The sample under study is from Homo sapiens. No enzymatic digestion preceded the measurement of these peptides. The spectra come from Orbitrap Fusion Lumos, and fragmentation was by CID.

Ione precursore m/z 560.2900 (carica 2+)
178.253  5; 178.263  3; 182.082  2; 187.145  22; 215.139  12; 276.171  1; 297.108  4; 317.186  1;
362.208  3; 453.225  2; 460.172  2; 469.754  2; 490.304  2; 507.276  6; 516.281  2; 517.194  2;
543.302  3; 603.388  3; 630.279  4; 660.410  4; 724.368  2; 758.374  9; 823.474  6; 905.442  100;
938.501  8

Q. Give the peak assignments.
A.
y1: 182.08
a2: 187.15
b2: 215.14
internal FK: 276.17
y2: 297.11
b3: 362.21
y7^2: 453.23
y3: 460.17
b8^2: 469.75
b4: 490.30
y4: 517.19
b5: 603.39
y5: 630.28
b6: 660.41
y6: 758.37
b7: 823.47
y7: 905.44
b8: 938.50

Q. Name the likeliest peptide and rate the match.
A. TLFKIGYDY
Probability: 99%

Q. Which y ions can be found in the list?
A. y1, y2, y3, y4, y5, y6 and y7.

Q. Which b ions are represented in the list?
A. b2, b3, b4, b5, b6, b7 and b8.